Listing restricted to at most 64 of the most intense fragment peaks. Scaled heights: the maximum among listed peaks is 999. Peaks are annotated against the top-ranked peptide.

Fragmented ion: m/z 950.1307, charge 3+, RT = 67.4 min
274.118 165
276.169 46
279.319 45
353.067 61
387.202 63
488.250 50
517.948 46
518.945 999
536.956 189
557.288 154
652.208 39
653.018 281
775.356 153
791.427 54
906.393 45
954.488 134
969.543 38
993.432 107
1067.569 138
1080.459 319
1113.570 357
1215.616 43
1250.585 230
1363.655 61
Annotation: b2 (276.17); y7 (775.36); y8 (906.39); y9 (993.43); y10 (1080.46); y13 (1363.66)
Hits:
1. FKPAYSSNIYNSLLGISSMGDEAEVR (0.90)
PTMs: none; Formula: C125H194N32O42S; Precursor mass error: -1.6 ppm; Share of listed intensity explained: 19%; Cleavages seen: 6 of 25; From protein: Restriction of telomere capping protein 1 (RTC1, Q08281); Protein positions: 449-474; Stretches of unproven order: F1-K2, P3-L13, L14-I16, G20-R26

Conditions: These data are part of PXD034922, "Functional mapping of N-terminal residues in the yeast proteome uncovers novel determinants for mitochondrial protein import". The material is from Saccharomyces cerevisiae. The sample: strain: BY4741; material: cells; genotype: NAT3-protein A tagged; treatment: bait Nat3p (NatB); extract: IgG affinity purification of translating ribosomes (sel-TRAP). The enzyme used for digestion was trypsin. Instrument: Q Exactive (fragmentation by HCD).